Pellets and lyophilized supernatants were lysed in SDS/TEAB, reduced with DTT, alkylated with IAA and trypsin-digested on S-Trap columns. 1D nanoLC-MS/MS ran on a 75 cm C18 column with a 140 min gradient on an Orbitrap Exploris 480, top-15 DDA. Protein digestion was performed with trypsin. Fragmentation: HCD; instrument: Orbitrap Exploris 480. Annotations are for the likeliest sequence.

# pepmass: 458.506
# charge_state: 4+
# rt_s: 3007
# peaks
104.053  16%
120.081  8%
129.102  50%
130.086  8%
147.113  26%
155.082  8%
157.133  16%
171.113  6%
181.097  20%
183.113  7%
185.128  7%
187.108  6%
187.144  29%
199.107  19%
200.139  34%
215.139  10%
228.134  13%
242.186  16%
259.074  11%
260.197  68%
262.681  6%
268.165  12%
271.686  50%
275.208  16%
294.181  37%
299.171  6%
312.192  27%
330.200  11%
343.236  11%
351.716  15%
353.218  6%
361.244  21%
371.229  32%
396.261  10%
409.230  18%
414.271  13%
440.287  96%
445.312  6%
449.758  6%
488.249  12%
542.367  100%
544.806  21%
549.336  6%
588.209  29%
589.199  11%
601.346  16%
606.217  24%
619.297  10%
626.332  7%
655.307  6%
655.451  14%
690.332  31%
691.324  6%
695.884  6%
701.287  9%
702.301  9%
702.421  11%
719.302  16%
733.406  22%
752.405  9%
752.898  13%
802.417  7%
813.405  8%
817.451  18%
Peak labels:
m/z 147.113: y1
m/z 275.208: y2
m/z 544.806: y9 2+
m/z 601.346: y10 2+
m/z 752.405: y13 2+
m/z 215.139: b2
m/z 129.102: y1-H2O
m/z 130.086: y1-NH3
m/z 187.144: a2
m/z 104.053: Imm-M
Matches:
1. LTLNGMISQNKNEIKK: very likely, 90%
Modifications: none; Elemental formula: C78H139N23O25S; Intensity explained: 17%; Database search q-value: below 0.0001
Further peaks fit a co-eluting peptide: EM[Oxidation]ASNGLIPGIKK/3 at m/z 458.59, with y4 445.312, y5 542.367, b6 606.217, y6 655.451, b7 719.302